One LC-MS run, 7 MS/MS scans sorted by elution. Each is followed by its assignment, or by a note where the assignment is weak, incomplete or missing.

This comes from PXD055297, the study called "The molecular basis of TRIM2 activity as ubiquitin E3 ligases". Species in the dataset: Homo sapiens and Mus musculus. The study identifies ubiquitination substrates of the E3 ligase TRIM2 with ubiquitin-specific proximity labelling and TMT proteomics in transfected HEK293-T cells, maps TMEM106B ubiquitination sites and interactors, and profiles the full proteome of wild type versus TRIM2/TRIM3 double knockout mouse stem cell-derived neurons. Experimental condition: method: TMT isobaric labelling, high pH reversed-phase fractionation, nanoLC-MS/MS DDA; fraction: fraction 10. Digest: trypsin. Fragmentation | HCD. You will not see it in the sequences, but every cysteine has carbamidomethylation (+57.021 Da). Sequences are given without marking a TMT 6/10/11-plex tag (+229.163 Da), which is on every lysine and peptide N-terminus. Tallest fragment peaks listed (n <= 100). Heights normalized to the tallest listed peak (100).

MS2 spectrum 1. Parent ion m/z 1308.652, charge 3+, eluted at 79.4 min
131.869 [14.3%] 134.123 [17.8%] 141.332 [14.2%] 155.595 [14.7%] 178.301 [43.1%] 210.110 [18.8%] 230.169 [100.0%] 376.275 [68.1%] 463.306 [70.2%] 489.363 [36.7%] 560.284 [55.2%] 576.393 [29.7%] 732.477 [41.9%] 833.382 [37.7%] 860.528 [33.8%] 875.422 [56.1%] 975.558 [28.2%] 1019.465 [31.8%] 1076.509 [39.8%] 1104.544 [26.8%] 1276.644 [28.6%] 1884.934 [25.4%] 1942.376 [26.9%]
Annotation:
- cleaved tag, 230.17
- y1, 376.28
- y2, 463.31
- b4, 560.28
- y3, 576.39
- y5, 732.48
- b7, 833.38
- y6, 860.53
- b12^2, 875.42
- y7, 975.56
- b8, 1019.47
Candidates, best first:
- SAGDGTDWEKEDQCLTPEAWNVDQGVISK as its M+1 isotope (fairly high, 90%)
Monoisotopic mass: 3921.9299 Da
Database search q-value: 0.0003

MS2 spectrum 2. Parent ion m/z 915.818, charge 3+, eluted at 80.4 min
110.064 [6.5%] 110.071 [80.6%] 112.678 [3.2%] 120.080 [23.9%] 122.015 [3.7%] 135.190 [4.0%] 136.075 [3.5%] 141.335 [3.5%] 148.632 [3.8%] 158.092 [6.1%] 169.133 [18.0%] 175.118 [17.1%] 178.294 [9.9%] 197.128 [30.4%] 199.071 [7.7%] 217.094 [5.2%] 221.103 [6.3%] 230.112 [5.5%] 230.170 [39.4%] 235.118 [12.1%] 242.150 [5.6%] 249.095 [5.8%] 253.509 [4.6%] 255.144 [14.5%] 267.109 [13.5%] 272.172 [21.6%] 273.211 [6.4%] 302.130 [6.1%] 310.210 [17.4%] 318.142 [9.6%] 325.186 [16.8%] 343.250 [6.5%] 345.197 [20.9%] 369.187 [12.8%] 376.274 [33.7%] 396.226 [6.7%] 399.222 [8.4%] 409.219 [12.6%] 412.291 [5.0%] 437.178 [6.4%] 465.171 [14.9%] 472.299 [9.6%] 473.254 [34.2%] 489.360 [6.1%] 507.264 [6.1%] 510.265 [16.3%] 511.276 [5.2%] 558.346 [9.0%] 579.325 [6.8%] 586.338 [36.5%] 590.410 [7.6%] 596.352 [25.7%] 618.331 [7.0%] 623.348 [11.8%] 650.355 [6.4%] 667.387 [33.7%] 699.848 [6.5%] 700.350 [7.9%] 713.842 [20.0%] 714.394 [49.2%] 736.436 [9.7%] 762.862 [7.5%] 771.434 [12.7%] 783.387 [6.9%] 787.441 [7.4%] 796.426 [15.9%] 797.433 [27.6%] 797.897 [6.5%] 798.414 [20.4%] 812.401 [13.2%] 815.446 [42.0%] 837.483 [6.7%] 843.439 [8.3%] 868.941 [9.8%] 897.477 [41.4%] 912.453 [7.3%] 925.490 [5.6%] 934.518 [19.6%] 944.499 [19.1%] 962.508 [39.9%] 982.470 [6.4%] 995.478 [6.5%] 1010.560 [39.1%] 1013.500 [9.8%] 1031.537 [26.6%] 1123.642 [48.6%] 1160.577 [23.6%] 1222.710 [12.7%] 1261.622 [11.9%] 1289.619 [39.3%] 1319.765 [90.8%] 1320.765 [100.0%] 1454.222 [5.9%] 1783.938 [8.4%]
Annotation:
- immonium H, 110.07
- immonium F, 120.08
- y1-17, 158.09
- internal PV-28, 169.13
- y1, 175.12
- internal PV, 197.13
- internal S[Dehydrated]E, 199.07
- internal QT, 230.11
- cleaved tag, 230.17
- internal HP, 235.12
- internal QL, 242.15
- internal EH-18, 249.10
- y2-17, 255.14
- internal EH, 267.11
- y2, 272.17
- internal PVL, 310.21
- internal TFS[Dehydrated], 318.14
- internal PLN, 325.19
- b1, 345.20
- y3-17, 369.19
- internal APLN, 396.23
- internal S[Dehydrated]EEH, 465.17
- b2, 473.25
- a3, 558.35
- y5-17, 579.33
- b3, 586.34
- y5, 596.35
- y6-17, 650.36
- y6, 667.39
- b10^2, 713.84
- b4, 714.39
- y7, 796.43
- b5-18, 797.43
- b5-17, 798.41
- b5, 815.45
- y8, 897.48
- a6, 934.52
- b6-18, 944.50
- b6, 962.51
- y9, 1010.56
- b7, 1031.54
- y10, 1123.64
- b8, 1160.58
- y11, 1222.71
- a9, 1261.62
- b9, 1289.62
- y12, 1319.77
- y12 13C, 1320.77
- y16, 1783.94
Candidates, best first:
- DQLQTFS[Dehydrated]EEHPVLLTEAPLNPR (fairly high, 85%)
Monoisotopic mass: 2744.4336 Da
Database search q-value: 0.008

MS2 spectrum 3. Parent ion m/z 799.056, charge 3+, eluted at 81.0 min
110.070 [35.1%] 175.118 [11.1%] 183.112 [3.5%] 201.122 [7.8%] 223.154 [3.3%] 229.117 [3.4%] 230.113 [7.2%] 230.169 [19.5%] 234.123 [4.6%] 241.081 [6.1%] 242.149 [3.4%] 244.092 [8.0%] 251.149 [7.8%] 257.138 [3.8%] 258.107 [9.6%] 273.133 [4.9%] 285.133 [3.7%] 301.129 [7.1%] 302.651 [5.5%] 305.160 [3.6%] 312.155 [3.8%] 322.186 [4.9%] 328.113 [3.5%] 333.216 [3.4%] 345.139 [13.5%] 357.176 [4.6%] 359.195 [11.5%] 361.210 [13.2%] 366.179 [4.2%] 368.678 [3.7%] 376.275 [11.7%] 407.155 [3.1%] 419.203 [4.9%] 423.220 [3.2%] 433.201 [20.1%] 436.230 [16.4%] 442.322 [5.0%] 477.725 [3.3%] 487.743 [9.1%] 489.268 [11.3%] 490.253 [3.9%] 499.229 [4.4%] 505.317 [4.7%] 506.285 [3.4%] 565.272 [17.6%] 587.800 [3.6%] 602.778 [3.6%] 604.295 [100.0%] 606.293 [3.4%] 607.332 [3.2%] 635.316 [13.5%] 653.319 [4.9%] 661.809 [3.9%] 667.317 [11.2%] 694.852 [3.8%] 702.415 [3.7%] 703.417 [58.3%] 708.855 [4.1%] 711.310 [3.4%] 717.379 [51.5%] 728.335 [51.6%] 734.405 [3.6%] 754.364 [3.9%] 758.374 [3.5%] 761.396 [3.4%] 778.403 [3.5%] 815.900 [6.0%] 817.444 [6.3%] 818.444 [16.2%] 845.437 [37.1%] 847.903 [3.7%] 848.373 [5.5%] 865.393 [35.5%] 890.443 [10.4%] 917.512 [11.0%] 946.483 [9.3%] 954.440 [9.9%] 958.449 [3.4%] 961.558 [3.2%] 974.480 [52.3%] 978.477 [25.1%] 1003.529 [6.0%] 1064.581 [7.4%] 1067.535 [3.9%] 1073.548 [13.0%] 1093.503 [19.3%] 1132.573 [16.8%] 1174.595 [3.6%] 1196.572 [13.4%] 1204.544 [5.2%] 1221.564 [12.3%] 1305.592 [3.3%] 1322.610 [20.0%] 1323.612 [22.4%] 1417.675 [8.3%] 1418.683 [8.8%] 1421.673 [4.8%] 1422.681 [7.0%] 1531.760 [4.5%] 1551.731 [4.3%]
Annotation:
- immonium H, 110.07
- y1, 175.12
- internal VT-18, 183.11
- internal VT, 201.12
- internal LH-28, 223.15
- internal DL, 229.12
- internal TQ, 230.11
- cleaved tag, 230.17
- internal LQ, 242.15
- internal QD, 244.09
- internal LH, 251.15
- internal QE, 258.11
- internal HY-28, 273.13
- internal HY, 301.13
- y2-17, 305.16
- y2, 322.19
- a1, 333.22
- internal TQD, 345.14
- internal QDL, 357.18
- b1, 361.21
- internal DLH, 366.18
- internal YEN, 407.16
- y3-17, 419.20
- y6^2, 433.20
- y3, 436.23
- b2, 489.27
- y4, 565.27
- b3, 604.30
- y10^2, 661.81
- y5-17, 711.31
- b4, 717.38
- y5, 728.34
- a5, 817.44
- b5, 845.44
- y6-17, 848.37
- y6, 865.39
- a6, 946.48
- b6, 974.48
- y7, 978.48
- b7, 1073.55
- y8, 1093.50
- b8, 1174.60
- y9-17, 1204.54
- y9, 1221.56
- y10-17, 1305.59
- y10, 1322.61
- y10 13C, 1323.61
- b10, 1417.68
- b10 13C, 1418.68
- y11, 1421.67
- y11 13C, 1422.68
Candidates, best first:
- MQDLQEVTQDLHYENFR (high, 99%)
Monoisotopic mass: 2394.1477 Da
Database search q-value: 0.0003

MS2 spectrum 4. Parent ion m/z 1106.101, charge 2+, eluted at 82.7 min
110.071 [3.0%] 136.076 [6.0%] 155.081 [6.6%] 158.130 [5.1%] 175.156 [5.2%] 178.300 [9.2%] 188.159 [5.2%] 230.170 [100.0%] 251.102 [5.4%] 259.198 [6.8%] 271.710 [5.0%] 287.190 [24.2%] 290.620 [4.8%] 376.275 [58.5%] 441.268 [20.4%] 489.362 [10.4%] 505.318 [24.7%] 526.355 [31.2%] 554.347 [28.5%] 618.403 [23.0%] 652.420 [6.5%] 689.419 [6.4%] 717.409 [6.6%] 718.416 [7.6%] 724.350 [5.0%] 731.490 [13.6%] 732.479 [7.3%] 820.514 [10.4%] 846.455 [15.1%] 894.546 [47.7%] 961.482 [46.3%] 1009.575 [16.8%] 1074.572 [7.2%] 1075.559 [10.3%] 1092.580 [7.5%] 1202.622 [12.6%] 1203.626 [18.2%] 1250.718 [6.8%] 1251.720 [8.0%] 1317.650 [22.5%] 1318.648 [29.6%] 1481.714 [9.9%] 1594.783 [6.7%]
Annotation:
- immonium Y, 136.08
- internal PG, 155.08
- cleaved tag, 230.17
- a1, 259.20
- b1, 287.19
- y1, 376.28
- b3, 441.27
- y2, 505.32
- a4, 526.36
- b4, 554.35
- y3, 618.40
- a5, 689.42
- b5, 717.41
- y4, 731.49
- b6, 846.46
- y5, 894.55
- b7, 961.48
- y6, 1009.58
- b8, 1074.57
- b9, 1202.62
- b9 13C, 1203.63
- y8, 1250.72
- y8 13C, 1251.72
- b10, 1317.65
- b10 13C, 1318.65
Candidates, best first:
- GPGIYEDLQN[Deamidated]YILEK (high, 99%)
Monoisotopic mass: 2210.1876 Da
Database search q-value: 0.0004

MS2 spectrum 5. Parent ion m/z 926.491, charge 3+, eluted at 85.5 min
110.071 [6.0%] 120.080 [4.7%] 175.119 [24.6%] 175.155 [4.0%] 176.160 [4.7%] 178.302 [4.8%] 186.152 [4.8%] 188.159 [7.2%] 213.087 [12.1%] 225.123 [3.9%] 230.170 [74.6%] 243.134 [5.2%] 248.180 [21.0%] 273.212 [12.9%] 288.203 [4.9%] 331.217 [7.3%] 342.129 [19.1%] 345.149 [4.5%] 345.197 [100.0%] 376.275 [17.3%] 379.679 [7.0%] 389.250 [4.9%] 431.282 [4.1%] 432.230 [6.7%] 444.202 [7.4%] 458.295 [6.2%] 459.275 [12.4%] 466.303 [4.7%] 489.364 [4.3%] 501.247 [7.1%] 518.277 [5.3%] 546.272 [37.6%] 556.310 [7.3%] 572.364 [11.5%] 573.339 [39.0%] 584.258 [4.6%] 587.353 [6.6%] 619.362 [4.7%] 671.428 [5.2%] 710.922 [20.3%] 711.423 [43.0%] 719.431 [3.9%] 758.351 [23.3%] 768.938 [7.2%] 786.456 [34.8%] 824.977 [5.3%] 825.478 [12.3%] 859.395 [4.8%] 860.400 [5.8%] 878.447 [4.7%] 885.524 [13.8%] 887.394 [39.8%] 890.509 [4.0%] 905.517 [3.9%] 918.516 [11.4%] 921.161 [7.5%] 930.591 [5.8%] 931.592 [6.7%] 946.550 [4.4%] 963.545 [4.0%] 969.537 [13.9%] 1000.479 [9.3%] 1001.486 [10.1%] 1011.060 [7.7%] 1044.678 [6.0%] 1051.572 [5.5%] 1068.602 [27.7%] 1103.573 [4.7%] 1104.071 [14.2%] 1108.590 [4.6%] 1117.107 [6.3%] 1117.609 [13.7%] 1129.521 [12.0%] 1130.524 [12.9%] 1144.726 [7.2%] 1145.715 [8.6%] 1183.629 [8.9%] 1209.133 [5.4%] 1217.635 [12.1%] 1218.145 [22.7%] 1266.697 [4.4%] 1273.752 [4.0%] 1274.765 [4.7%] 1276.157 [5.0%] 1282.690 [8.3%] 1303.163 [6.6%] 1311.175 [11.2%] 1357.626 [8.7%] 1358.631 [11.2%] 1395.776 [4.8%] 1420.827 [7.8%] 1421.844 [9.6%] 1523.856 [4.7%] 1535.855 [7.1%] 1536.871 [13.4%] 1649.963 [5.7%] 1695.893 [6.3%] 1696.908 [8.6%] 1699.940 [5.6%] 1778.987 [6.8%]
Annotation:
- immonium F, 120.08
- y1, 175.12
- cleaved tag, 230.17
- y2, 288.20
- internal PDE, 342.13
- b1, 345.20
- y3, 389.25
- b2, 432.23
- a3, 518.28
- b3, 546.27
- y5-17, 556.31
- y5, 573.34
- internal PDEIE, 584.26
- y10^2, 710.92
- b5, 758.35
- y12^2, 824.98
- a6, 859.40
- b6, 887.39
- y6, 930.59
- y6 13C, 931.59
- b7, 1000.48
- b7 13C, 1001.49
- b8, 1129.52
- b8 13C, 1130.52
- y8, 1144.73
- b10, 1357.63
- b10 13C, 1358.63
- y10, 1420.83
- y11, 1535.86
Candidates, best first:
- N[Deamidated]SNPDEIEIDFETLKPSTLR (high, 99%)
Monoisotopic mass: 2776.4537 Da
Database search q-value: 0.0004

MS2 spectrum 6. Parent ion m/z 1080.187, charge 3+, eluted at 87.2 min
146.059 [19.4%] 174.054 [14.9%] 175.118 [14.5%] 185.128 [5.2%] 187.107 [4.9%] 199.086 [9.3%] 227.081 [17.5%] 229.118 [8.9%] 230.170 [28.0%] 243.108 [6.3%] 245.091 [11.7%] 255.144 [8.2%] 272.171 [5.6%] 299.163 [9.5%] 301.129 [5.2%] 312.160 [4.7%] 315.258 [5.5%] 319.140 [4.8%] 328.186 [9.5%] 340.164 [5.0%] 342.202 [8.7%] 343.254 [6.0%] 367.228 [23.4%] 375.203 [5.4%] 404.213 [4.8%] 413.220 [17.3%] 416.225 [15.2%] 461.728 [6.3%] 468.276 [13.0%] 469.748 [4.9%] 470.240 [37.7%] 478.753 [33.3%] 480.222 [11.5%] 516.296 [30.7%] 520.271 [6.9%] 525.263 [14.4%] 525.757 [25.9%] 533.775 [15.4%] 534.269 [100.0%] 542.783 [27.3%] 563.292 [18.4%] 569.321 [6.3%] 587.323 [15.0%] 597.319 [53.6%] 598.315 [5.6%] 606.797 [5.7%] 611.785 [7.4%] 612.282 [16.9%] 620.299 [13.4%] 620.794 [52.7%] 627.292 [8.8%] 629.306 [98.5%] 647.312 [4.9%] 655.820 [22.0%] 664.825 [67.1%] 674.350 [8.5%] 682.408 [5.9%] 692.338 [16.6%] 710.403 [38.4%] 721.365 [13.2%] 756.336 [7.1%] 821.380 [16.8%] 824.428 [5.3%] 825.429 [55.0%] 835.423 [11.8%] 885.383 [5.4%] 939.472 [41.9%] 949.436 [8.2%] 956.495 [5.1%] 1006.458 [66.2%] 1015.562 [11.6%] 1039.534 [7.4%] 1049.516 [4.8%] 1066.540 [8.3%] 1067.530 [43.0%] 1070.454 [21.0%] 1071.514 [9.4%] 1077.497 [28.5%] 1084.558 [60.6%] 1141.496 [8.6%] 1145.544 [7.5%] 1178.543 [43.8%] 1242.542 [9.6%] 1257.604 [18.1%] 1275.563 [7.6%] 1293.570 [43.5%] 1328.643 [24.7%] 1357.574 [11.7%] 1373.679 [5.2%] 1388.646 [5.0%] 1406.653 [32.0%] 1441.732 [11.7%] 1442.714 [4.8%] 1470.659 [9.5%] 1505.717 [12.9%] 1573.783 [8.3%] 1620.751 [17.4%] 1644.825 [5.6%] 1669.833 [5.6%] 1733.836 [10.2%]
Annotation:
- y1, 175.12
- internal AI, 185.13
- internal ID, 229.12
- cleaved tag, 230.17
- internal NQ, 243.11
- b3^2, 299.16
- internal QW[Trp->Kynurenin], 319.14
- internal LDV, 328.19
- internal ILD, 342.20
- b1, 367.23
- internal W[Trp->Kynurenin]AI, 375.20
- b5-18^2, 404.21
- b5^2, 413.22
- y4-64, 416.23
- b6-17^2, 461.73
- b2, 468.28
- b6^2, 470.24
- y4, 480.22
- b7-18^2, 525.26
- b7-17^2, 525.76
- b7^2, 534.27
- y5-64, 563.29
- a3, 569.32
- b3, 597.32
- b8-18^2, 620.30
- b8-17^2, 620.79
- y5, 627.29
- b8^2, 629.31
- b9-18^2, 655.82
- b9^2, 664.83
- a4, 682.41
- y6-64, 692.34
- b4, 710.40
- b10^2, 721.37
- y6, 756.34
- y7-64, 821.38
- b5, 825.43
- b12^2, 835.42
- y7, 885.38
- b6, 939.47
- y8-64, 949.44
- y9-64, 1006.46
- a7, 1039.53
- b7, 1067.53
- y9, 1070.45
- y10-64, 1077.50
- y10, 1141.50
- y11-64, 1178.54
- y11, 1242.54
- b8, 1257.60
- y12-64, 1293.57
- b9, 1328.64
- y12, 1357.57
- y13-64, 1406.65
- b10, 1441.73
- y13, 1470.66
- y14-64, 1505.72
- y15-64, 1620.75
- b12, 1669.83
- y16-64, 1733.84
Candidates, best first:
- HTEIDNQW[Trp->Kynurenin]AILDVLDTAGQEEFSAM[Oxidation]R (fairly high, 90%)
Monoisotopic mass: 3237.5451 Da
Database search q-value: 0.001

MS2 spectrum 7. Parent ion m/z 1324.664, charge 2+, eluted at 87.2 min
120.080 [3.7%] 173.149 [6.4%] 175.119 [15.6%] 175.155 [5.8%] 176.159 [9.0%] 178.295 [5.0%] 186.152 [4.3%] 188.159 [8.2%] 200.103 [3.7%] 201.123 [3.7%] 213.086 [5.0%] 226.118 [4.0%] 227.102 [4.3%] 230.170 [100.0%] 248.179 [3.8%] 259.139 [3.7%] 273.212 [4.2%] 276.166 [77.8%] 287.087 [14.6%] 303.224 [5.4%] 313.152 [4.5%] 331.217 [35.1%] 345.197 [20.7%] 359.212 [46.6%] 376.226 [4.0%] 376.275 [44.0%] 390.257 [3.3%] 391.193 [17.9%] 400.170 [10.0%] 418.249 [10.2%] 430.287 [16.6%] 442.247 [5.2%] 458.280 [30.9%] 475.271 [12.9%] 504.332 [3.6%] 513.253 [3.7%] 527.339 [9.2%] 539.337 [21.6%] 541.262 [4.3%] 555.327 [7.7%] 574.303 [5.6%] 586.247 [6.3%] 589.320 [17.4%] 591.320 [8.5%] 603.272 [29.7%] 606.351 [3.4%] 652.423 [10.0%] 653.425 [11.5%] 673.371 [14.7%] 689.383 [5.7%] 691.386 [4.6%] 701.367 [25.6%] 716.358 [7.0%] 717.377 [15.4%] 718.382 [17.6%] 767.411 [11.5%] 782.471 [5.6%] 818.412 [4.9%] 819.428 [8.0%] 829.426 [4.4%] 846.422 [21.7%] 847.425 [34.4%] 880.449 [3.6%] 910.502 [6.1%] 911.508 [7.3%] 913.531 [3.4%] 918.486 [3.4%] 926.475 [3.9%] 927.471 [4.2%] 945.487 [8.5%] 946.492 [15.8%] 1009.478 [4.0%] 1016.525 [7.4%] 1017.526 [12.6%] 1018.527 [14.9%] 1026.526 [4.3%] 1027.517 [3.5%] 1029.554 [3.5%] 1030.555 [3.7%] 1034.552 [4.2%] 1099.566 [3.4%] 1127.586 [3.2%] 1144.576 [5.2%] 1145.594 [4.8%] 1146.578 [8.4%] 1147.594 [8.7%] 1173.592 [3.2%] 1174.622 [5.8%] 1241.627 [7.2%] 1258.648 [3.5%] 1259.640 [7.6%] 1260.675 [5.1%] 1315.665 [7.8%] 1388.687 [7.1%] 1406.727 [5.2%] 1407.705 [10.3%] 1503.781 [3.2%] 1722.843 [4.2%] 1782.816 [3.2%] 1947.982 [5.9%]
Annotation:
- immonium F, 120.08
- y1, 175.12
- cleaved tag, 230.17
- y2-17, 259.14
- y2, 276.17
- a1, 303.22
- internal PQS, 313.15
- b1, 331.22
- a2, 390.26
- y3, 391.19
- b2, 418.25
- b3, 475.27
- internal PQSLD, 541.26
- y5-17, 586.25
- y5, 603.27
- a5, 673.37
- b5, 701.37
- y6, 716.36
- b7, 926.48
- b7 13C, 927.47
- y9, 1029.55
- y9 13C, 1030.56
- b10, 1241.63
Candidates, best first:
- TSGPEPQSLDEFTSLLIPDDTR as its M+1 isotope (medium, 70%)